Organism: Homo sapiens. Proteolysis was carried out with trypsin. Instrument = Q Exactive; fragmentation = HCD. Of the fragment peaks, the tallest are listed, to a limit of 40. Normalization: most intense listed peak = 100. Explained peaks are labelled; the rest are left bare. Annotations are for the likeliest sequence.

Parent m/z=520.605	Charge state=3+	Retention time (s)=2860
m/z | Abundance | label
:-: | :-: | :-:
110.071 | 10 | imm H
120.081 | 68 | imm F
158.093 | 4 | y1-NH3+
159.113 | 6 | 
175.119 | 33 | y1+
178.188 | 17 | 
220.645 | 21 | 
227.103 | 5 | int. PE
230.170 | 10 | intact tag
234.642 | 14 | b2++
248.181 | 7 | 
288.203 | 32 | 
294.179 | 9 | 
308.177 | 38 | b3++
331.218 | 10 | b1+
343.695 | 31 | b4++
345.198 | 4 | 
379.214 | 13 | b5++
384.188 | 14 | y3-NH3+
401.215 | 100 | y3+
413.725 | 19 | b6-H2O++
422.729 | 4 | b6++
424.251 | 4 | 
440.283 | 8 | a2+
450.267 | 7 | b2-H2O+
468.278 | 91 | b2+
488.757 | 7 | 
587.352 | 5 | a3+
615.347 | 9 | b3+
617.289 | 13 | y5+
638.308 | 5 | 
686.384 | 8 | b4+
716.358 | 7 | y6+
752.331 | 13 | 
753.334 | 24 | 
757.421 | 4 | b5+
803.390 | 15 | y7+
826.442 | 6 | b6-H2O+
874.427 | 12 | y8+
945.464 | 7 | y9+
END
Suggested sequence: (+229.16)-THFAASVTDPER
Chance of being right: 99%
Could also be: none
Modifications: a TMT 6/10/11-plex tag on the N-terminus; Elemental formula: C65[13C]4H107N18[15N]O22; Cleavages seen: 9 of 11; From protein: Acyl-CoA synthetase short-chain family member 3, mitochondrial (ACSS3, Q9H6R3); Protein positions: 64-75; Protein's organism: Homo sapiens; Precursor neutral mass: 1558.793 Da